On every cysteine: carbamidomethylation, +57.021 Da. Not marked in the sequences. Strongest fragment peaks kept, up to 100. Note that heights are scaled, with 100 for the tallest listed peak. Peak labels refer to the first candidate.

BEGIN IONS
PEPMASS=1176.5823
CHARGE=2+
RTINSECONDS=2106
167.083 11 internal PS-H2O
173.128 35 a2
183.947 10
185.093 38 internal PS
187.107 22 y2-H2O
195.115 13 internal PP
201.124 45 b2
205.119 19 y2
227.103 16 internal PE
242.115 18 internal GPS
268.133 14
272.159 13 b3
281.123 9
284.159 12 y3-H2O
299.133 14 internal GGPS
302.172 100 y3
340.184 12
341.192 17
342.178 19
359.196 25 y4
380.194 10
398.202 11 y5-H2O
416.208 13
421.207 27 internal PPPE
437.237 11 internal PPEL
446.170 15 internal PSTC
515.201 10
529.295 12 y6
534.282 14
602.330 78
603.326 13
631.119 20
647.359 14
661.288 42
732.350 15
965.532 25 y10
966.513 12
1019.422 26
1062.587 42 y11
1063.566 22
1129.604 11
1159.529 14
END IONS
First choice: TVAPSTCSKPTCPPPELLGGPSV
Confidence: strong, 90%
Modifications: only the fixed ones | Formula: C101H166N26O34S2 | Monoisotopic mass: 2351.1501 Da | Precursor mass error: -0.0 ppm | Share of listed intensity explained: 57% | Bonds covered: 8 of 22

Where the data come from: Sample species: Mus musculus. For digestion, trypsin was used. The fragmentation method was HCD, and the measurements were made on LTQ Orbitrap Velos.